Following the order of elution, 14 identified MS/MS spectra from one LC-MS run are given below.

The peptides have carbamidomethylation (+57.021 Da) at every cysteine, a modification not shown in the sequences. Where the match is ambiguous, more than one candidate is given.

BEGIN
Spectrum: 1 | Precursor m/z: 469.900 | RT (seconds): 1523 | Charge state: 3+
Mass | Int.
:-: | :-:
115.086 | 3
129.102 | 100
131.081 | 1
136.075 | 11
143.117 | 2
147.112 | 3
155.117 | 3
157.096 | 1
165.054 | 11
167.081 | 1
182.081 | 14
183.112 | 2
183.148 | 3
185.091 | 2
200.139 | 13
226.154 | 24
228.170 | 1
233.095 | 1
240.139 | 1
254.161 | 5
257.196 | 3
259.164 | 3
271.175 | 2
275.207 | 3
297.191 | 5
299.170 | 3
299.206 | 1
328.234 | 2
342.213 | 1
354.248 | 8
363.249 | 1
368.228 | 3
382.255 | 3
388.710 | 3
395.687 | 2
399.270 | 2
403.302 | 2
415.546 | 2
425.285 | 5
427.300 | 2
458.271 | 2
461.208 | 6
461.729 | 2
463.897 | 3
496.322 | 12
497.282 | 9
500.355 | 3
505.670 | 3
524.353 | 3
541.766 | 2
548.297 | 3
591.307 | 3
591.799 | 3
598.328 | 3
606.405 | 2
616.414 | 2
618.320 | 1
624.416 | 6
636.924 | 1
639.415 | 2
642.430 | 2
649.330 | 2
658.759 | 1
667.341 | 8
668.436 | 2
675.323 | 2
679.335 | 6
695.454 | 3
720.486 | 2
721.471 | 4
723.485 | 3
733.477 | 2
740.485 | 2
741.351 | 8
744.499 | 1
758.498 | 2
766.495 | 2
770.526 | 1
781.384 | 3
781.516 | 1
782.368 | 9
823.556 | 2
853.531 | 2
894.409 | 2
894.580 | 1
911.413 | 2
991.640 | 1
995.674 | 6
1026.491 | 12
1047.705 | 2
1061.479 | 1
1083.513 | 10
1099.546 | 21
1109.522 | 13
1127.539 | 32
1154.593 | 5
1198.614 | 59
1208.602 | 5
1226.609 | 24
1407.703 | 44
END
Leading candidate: RPKDEDERTVY
Reliability: firm
Theoretical neutral mass: 1406.6790 Da | Backbone bonds with an ion: 8 of 10
Peak annotations: [(182.081, "y1"), (667.341, "y5"), (782.368, "y6"), (911.413, "y7"), (254.161, "b2"), (382.255, "b3"), (497.282, "b4"), (741.351, "b6"), (1026.491, "b8"), (1127.539, "b9"), (1226.609, "b10"), (649.330, "y5-H2O"), (240.139, "b4-H2O++"), (1109.522, "b9-H2O"), (1208.602, "b10-H2O"), (1099.546, "a9"), (1198.614, "a10"), (463.897, "prec-H2O+++"), (136.075, "imm. Y")]

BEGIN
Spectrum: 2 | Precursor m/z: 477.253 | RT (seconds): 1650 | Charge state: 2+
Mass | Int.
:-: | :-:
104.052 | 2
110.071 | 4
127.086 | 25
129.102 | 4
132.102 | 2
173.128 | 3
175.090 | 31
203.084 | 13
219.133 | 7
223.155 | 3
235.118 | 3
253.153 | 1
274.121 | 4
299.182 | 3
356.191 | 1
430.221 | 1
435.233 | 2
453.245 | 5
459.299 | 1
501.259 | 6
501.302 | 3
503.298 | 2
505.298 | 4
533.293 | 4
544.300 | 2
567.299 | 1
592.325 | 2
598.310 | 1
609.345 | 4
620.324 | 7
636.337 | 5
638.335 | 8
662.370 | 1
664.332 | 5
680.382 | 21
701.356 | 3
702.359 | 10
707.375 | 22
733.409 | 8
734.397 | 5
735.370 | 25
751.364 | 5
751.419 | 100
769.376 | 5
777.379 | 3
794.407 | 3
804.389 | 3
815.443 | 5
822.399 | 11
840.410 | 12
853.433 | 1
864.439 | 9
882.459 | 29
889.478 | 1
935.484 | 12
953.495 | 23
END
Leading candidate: AMAARPHSI
Reliability: firm
Theoretical neutral mass: 952.4913 Da | Backbone bonds with an ion: 8 of 8
Peak annotations: [(132.102, "y1"), (219.133, "y2"), (356.191, "y3"), (453.245, "y4"), (609.345, "y5"), (680.382, "y6"), (751.419, "y7"), (882.459, "y8"), (203.084, "b2"), (274.121, "b3"), (501.259, "b5"), (598.310, "b6"), (735.370, "b7"), (822.399, "b8"), (435.233, "y4-H2O"), (662.370, "y6-H2O"), (733.409, "y7-H2O"), (734.397, "y7-NH3"), (804.389, "b8-H2O"), (175.090, "a2"), (707.375, "a7"), (794.407, "a8"), (953.495, "prec"), (235.118, "int(PH)"), (299.182, "int(AAR)"), (430.221, "int(MAAR)"), (104.052, "imm. M"), (110.071, "imm. H")]

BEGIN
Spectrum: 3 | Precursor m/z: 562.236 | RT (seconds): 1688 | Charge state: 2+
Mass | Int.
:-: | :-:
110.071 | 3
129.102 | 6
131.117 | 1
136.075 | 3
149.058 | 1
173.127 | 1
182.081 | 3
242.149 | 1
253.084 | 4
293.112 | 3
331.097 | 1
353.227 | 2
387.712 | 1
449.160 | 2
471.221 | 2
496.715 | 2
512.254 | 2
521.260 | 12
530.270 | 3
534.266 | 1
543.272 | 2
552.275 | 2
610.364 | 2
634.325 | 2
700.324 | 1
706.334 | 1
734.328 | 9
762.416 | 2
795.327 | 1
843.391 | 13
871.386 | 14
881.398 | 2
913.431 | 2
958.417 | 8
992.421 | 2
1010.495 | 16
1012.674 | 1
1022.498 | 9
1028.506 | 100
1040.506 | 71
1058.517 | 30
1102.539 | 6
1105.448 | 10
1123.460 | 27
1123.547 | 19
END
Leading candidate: MPRDSFHSM(+15.99)
Reliability: good
Theoretical neutral mass: 1122.4586 Da | Backbone bonds with an ion: 4 of 8
Peak annotations: [(253.084, "y2"), (992.421, "y8"), (496.715, "y8++"), (734.328, "b6"), (871.386, "b7"), (958.417, "b8"), (706.334, "a6"), (843.391, "a7"), (1123.460, "prec"), (110.071, "imm. H")]

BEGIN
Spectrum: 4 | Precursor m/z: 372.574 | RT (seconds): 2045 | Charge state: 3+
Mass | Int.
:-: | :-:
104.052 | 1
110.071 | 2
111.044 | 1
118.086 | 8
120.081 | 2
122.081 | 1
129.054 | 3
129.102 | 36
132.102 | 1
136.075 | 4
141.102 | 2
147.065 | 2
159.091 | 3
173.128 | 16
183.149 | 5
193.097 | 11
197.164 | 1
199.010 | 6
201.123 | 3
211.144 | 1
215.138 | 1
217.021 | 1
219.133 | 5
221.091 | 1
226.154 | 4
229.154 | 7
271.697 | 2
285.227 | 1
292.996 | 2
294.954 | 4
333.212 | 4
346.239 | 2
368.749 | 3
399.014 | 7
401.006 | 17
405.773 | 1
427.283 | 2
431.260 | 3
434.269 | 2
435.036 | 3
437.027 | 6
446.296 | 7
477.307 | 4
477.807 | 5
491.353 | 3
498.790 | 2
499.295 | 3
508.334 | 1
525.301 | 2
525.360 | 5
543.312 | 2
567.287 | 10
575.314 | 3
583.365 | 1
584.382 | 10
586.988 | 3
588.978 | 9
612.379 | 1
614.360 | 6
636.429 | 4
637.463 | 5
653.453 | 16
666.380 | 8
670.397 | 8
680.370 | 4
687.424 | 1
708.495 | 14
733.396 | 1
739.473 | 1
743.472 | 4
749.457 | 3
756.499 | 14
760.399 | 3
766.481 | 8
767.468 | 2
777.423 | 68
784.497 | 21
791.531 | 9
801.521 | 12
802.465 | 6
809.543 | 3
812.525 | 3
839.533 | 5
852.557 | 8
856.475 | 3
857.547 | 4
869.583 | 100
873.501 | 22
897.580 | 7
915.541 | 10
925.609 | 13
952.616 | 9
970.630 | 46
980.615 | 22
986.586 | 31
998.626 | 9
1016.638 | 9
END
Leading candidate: RLVRKMITV
Reliability: good
Theoretical neutral mass: 1114.7009 Da | Backbone bonds with an ion: 5 of 8
Peak annotations: [(118.086, "y1"), (219.133, "y2"), (525.360, "b4"), (653.453, "b5"), (784.497, "b6"), (897.580, "b7"), (998.626, "b8"), (201.123, "y2-H2O"), (508.334, "b4-NH3"), (636.429, "b5-NH3"), (766.481, "b6-H2O"), (767.468, "b6-NH3"), (980.615, "b8-H2O"), (756.499, "a6"), (869.583, "a7"), (970.630, "a8"), (104.052, "imm. M")]

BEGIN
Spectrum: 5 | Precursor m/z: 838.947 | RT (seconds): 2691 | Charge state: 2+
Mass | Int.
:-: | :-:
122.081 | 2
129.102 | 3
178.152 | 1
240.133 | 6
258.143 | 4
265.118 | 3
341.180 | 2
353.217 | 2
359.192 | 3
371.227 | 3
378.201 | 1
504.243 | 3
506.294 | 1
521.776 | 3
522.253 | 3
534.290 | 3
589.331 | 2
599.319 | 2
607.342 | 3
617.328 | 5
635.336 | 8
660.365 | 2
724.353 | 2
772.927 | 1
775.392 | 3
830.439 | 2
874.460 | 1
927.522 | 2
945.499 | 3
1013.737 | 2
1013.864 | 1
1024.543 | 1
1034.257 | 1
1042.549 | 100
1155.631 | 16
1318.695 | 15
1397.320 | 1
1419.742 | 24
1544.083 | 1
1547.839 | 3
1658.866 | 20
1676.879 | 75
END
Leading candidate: EKTYLPAVDEKLRD
Reliability: firm
Theoretical neutral mass: 1675.8781 Da | Backbone bonds with an ion: 9 of 13
Peak annotations: [(660.365, "y5"), (775.392, "y6"), (874.460, "y7"), (945.499, "y8"), (1042.549, "y9"), (521.776, "y9++"), (1155.631, "y10"), (1318.695, "y11"), (1419.742, "y12"), (1547.839, "y13"), (258.143, "b2"), (359.192, "b3"), (522.253, "b4"), (635.336, "b5"), (1024.543, "y9-H2O"), (240.133, "b2-H2O"), (341.180, "b3-H2O"), (504.243, "b4-H2O"), (617.328, "b5-H2O"), (607.342, "a5"), (1676.879, "prec"), (265.118, "int(TY)"), (353.217, "int(EKL-H2O)"), (371.227, "int(EKL)"), (378.201, "int(TYL)"), (506.294, "int(KTYL)")]

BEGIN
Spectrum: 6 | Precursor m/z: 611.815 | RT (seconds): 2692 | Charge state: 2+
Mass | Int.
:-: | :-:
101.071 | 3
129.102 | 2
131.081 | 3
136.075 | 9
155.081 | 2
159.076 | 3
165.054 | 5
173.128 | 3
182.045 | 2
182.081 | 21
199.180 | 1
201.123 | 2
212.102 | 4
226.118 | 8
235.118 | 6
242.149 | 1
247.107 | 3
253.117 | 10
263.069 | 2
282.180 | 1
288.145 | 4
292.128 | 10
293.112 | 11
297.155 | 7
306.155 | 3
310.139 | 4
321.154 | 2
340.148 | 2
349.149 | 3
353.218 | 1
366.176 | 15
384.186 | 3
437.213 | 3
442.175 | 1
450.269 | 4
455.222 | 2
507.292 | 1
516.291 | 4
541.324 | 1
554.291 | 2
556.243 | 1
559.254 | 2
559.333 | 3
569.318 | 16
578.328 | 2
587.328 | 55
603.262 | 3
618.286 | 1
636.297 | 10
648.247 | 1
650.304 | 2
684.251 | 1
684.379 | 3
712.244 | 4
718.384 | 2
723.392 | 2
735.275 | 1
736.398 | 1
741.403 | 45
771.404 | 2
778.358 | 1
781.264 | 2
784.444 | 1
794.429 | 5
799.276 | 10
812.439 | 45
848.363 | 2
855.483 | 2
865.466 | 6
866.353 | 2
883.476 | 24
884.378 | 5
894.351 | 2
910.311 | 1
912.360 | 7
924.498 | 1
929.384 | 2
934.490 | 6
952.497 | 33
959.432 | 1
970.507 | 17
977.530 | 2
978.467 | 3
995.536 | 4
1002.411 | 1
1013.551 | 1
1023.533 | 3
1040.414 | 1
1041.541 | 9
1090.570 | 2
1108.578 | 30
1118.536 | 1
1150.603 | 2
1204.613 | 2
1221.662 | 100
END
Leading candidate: HPAPLAPGAASAY
Reliability: firm
Theoretical neutral mass: 1221.6142 Da | Backbone bonds with an ion: 10 of 12
Peak annotations: [(182.081, "y1"), (253.117, "y2"), (340.148, "y3"), (636.297, "y7"), (235.118, "b2"), (306.155, "b3"), (516.291, "b5"), (587.328, "b6"), (684.379, "b7"), (741.403, "b8"), (812.439, "b9"), (883.476, "b10"), (970.507, "b11"), (1041.541, "b12"), (618.286, "y7-H2O"), (288.145, "b3-H2O"), (569.318, "b6-H2O"), (723.392, "b8-H2O"), (794.429, "b9-H2O"), (865.466, "b10-H2O"), (952.497, "b11-H2O"), (1023.533, "b12-H2O"), (559.333, "a6"), (784.444, "a9"), (855.483, "a10"), (1013.551, "a12"), (131.081, "int(AS-CO)"), (155.081, "int(PG)"), (159.076, "int(AS)"), (226.118, "int(APG)"), (282.180, "int(APL)"), (297.155, "int(APGA)"), (353.218, "int(APLA)"), (384.186, "int(PGAAS)"), (450.269, "int(PAPLA)"), (455.222, "int(PGAASA)"), (507.292, "int(PLAPGA)"), (136.075, "imm. Y")]

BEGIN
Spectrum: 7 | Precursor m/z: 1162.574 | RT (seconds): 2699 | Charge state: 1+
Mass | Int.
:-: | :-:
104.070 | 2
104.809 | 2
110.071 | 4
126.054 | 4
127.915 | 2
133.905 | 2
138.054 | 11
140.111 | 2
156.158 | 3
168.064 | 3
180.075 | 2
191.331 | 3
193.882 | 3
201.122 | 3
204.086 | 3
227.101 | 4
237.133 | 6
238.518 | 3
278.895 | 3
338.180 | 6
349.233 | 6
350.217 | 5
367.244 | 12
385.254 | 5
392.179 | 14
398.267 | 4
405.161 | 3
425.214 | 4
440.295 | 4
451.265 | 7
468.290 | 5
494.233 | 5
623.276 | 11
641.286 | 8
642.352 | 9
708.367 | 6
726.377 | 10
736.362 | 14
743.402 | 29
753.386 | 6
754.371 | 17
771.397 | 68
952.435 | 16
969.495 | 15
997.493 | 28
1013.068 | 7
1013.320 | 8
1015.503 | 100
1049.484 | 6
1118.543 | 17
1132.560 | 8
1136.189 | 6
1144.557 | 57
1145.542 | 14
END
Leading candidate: LPRTSSEPEF
Reliability: firm
Theoretical neutral mass: 1161.5666 Da | Backbone bonds with an ion: 7 of 9
Peak annotations: [(392.179, "y3"), (952.435, "y8"), (1049.484, "y9"), (367.244, "b3"), (468.290, "b4"), (642.352, "b6"), (771.397, "b7"), (997.493, "b9"), (753.386, "b7-H2O"), (754.371, "b7-NH3"), (440.295, "a4"), (743.402, "a7"), (969.495, "a9"), (1144.557, "prec-H2O"), (1145.542, "prec-NH3"), (227.101, "int(EP)"), (405.161, "int(TSSE)")]

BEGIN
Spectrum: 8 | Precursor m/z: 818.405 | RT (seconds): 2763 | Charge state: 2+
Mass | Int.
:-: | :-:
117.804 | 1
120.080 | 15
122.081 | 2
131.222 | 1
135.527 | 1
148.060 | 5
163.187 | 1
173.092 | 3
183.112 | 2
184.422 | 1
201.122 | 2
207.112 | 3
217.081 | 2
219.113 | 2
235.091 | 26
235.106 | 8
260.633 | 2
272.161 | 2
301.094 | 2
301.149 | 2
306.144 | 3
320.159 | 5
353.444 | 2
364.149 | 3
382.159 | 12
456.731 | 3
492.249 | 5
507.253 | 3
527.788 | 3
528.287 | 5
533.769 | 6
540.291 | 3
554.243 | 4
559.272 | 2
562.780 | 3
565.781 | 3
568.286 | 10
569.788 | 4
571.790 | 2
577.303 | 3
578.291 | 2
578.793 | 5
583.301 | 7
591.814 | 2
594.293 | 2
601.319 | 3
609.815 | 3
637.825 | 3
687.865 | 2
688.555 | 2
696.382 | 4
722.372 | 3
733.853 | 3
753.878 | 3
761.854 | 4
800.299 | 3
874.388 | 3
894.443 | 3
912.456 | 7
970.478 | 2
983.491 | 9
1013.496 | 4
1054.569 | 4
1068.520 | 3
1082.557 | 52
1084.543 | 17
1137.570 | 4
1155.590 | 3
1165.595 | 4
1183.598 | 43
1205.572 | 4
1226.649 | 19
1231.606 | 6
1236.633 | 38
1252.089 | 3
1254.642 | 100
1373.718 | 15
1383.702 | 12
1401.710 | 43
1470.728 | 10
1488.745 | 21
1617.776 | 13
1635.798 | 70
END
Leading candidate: LGPYHKESAVTAFSE
Reliability: firm
Theoretical neutral mass: 1634.7940 Da | Backbone bonds with an ion: 11 of 14
Peak annotations: [(148.060, "y1"), (235.091, "y2"), (382.159, "y3"), (554.243, "y5"), (1068.520, "y10"), (1205.572, "y11"), (761.854, "y14++"), (568.286, "b5"), (696.382, "b6"), (912.456, "b8"), (456.731, "b8++"), (983.491, "b9"), (492.249, "b9++"), (1082.557, "b10"), (1183.598, "b11"), (1254.642, "b12"), (1401.710, "b13"), (1488.745, "b14"), (217.081, "y2-H2O"), (364.149, "y3-H2O"), (894.443, "b8-H2O"), (1165.595, "b11-H2O"), (583.301, "b11-H2O++"), (1236.633, "b12-H2O"), (1383.702, "b13-H2O"), (1470.728, "b14-H2O"), (540.291, "a5"), (1054.569, "a10"), (1226.649, "a12"), (1373.718, "a13"), (1635.798, "prec"), (173.092, "int(TA)"), (183.112, "int(VT-H2O)"), (201.122, "int(VT)"), (207.112, "int(FS-CO)"), (219.113, "int(AF)"), (235.106, "int(FS)"), (272.161, "int(AVT)"), (306.144, "int(AFS)"), (320.159, "int(TAF)"), (120.080, "imm. F")]

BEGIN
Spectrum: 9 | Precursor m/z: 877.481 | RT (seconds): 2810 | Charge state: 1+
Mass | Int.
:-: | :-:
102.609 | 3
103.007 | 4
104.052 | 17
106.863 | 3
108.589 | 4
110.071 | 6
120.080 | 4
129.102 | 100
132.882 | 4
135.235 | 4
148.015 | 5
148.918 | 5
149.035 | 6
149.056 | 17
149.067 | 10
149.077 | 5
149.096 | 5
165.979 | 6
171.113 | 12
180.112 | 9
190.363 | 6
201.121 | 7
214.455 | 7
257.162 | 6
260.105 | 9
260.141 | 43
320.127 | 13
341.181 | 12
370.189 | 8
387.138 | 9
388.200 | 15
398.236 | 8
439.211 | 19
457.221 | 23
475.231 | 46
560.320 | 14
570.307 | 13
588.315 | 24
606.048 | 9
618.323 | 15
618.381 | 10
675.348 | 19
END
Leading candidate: GAMKSLSAL
Reliability: firm
Theoretical neutral mass: 876.4739 Da | Backbone bonds with an ion: 5 of 8
Peak annotations: [(618.381, "y6"), (260.105, "b3"), (388.200, "b4"), (475.231, "b5"), (588.315, "b6"), (675.348, "b7"), (370.189, "b4-H2O"), (457.221, "b5-H2O"), (570.307, "b6-H2O"), (560.320, "a6"), (104.052, "imm. M")]

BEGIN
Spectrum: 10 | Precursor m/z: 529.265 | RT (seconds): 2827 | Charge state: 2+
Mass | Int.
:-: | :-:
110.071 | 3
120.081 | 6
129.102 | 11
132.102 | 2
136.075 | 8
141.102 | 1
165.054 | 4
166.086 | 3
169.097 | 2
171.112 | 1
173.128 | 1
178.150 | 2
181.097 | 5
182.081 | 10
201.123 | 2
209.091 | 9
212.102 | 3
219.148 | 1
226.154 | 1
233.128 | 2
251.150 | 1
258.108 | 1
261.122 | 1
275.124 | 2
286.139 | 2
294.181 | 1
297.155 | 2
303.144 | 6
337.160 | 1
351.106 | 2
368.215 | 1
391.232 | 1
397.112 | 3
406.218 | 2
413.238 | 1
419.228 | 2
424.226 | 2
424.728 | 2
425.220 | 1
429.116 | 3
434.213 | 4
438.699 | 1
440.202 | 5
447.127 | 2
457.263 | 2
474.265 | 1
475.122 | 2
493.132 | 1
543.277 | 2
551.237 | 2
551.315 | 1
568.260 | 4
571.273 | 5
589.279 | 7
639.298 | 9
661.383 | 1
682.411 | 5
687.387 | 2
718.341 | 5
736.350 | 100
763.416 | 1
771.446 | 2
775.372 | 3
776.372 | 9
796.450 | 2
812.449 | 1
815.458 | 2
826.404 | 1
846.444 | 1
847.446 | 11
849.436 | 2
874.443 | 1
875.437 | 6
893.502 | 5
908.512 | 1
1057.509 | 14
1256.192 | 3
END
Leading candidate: (-17.03)-QPIPAQHHF
Reliability: firm
Theoretical neutral mass: 1056.5141 Da | Backbone bonds with an ion: 7 of 8
Peak annotations: [(166.086, "y1"), (303.144, "y2"), (440.202, "y3"), (568.260, "y4"), (639.298, "y5"), (736.350, "y6"), (849.436, "y7"), (425.220, "y7++"), (209.091, "b2"), (419.228, "b4"), (551.237, "y4-NH3"), (181.097, "a2"), (294.181, "a3"), (391.232, "a4"), (141.102, "int(PA-CO)"), (169.097, "int(PA)"), (275.124, "int(HH)"), (297.155, "int(PAQ)"), (337.160, "int(AQH)"), (434.213, "int(PAQH)"), (571.273, "int(PAQHH)"), (110.071, "imm. H"), (120.081, "imm. F")]

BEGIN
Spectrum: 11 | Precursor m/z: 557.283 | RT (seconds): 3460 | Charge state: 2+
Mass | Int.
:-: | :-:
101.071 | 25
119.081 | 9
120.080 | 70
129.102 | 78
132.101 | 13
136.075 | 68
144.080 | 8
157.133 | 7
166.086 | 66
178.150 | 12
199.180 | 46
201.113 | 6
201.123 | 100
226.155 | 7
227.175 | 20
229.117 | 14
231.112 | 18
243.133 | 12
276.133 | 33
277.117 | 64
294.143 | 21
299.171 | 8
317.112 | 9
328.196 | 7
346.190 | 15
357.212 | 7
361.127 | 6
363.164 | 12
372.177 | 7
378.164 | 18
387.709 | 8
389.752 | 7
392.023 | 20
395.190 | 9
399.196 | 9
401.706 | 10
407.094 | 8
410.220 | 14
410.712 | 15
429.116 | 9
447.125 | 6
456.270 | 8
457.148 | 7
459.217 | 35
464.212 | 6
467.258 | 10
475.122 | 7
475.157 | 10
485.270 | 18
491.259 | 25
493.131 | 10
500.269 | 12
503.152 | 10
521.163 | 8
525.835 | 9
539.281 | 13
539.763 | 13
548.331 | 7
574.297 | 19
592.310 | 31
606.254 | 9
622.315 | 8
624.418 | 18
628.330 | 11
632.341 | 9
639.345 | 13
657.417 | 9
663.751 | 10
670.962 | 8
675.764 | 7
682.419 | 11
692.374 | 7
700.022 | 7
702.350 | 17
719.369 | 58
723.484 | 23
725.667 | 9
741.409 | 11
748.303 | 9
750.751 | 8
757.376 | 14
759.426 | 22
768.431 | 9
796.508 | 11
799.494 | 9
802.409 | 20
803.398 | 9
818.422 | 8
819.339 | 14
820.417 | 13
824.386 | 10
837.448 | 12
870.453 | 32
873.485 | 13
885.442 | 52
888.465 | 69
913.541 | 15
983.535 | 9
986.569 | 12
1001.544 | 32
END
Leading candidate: DIKQAYTQF
Reliability: firm
Theoretical neutral mass: 1112.5502 Da | Backbone bonds with an ion: 6 of 8
Peak annotations: [(166.086, "y1"), (294.143, "y2"), (395.190, "y3"), (885.442, "y7"), (229.117, "b2"), (357.212, "b3"), (485.270, "b4"), (719.369, "b6"), (820.417, "b7"), (410.712, "b7++"), (276.133, "y2-H2O"), (277.117, "y2-NH3"), (378.164, "y3-NH3"), (467.258, "b4-H2O"), (539.281, "b5-NH3"), (802.409, "b7-H2O"), (401.706, "b7-H2O++"), (201.123, "a2"), (328.196, "int(KQA)"), (363.164, "int(QAY)"), (464.212, "int(QAYT)"), (491.259, "int(KQAY)"), (101.071, "imm. Q"), (120.080, "imm. F"), (136.075, "imm. Y")]

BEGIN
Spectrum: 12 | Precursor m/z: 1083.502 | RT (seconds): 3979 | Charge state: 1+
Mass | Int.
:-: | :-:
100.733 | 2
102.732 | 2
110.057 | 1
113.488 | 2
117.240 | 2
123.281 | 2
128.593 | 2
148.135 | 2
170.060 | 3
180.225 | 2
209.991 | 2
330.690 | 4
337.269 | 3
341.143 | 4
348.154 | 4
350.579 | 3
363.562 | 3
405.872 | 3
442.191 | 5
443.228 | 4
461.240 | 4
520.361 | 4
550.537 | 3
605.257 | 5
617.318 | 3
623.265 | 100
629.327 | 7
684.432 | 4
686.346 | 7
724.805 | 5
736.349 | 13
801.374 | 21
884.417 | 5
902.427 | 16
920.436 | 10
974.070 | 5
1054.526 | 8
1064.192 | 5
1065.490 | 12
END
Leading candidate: YPSLPAGDTY
Reliability: firm
Theoretical neutral mass: 1082.4920 Da | Backbone bonds with an ion: 7 of 9
Peak annotations: [(623.265, "y6"), (736.349, "y7"), (920.436, "y9"), (348.154, "b3"), (461.240, "b4"), (629.327, "b6"), (686.346, "b7"), (801.374, "b8"), (902.427, "b9"), (605.257, "y6-H2O"), (884.417, "b9-H2O"), (1065.490, "prec-H2O"), (341.143, "int(PAGD)"), (442.191, "int(PAGDT)")]

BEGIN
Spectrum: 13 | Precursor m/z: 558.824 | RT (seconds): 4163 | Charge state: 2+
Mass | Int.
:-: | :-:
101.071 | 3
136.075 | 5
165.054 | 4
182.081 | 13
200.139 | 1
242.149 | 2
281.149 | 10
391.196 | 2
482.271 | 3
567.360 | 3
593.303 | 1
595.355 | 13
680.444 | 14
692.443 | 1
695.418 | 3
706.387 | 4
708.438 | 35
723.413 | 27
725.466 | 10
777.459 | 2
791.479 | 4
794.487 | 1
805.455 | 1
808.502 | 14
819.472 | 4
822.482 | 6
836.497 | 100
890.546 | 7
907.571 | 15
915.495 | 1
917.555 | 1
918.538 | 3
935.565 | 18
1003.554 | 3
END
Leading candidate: LPRDLLQVY
Reliability: firm
Theoretical neutral mass: 1115.6339 Da | Backbone bonds with an ion: 6 of 8
Peak annotations: [(182.081, "y1"), (281.149, "y2"), (1003.554, "y8"), (482.271, "b4"), (595.355, "b5"), (708.438, "b6"), (836.497, "b7"), (935.565, "b8"), (391.196, "y3-H2O"), (819.472, "b7-NH3"), (917.555, "b8-H2O"), (918.538, "b8-NH3"), (567.360, "a5"), (680.444, "a6"), (808.502, "a7"), (907.571, "a8"), (242.149, "int(LQ)"), (723.413, "int(PRDLLQ)"), (101.071, "imm. Q"), (136.075, "imm. Y")]

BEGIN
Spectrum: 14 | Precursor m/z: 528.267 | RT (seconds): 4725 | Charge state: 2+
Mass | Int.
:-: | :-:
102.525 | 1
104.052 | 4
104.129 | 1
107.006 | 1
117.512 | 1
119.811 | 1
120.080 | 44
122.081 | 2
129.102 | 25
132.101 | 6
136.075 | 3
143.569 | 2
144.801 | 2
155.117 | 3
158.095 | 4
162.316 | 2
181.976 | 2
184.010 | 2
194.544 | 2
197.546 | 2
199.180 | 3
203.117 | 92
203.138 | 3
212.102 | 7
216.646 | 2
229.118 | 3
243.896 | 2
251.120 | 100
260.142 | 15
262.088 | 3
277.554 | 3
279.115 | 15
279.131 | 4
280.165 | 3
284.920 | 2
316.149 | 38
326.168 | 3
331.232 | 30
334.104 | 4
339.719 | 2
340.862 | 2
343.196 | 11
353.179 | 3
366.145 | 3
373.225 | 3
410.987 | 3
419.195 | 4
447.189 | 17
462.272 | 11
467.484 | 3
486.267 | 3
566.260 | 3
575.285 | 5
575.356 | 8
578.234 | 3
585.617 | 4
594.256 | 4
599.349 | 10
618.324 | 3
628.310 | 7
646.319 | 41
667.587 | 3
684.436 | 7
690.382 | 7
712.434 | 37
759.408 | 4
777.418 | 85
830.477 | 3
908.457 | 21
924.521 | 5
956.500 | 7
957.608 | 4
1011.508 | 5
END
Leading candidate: FMSDLMKAL
Reliability: firm
Theoretical neutral mass: 1054.5191 Da | Backbone bonds with an ion: 8 of 8
Peak annotations: [(132.101, "y1"), (203.138, "y2"), (331.232, "y3"), (462.272, "y4"), (575.356, "y5"), (690.382, "y6"), (777.418, "y7"), (908.457, "y8"), (279.115, "b2"), (366.145, "b3"), (594.256, "b5"), (759.408, "y7-H2O"), (251.120, "a2"), (566.260, "a5"), (229.118, "int(DL)"), (260.142, "int(MK)"), (316.149, "int(SDL)"), (334.104, "int(MSD)"), (373.225, "int(LMK)"), (447.189, "int(MSDL)"), (104.052, "imm. M"), (120.080, "imm. F")]

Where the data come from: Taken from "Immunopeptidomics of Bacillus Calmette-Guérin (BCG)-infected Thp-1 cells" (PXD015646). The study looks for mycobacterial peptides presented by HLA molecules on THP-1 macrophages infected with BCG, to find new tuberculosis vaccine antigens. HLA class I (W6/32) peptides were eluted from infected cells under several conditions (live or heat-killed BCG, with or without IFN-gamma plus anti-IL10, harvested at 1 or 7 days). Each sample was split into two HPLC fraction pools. Conditions of this sample: organism: Homo sapiens infected with Mycobacterium bovis BCG; strain: THP-1; material: macrophage-like cells (PMA-differentiated); treatment: infection with BCG-GFP; extract: HLA class I-bound peptides (W6/32 immunoprecipitation); fraction: pooled odd HPLC fractions. Enzyme field: none; sample not digested. Source instrument: Orbitrap Fusion Lumos.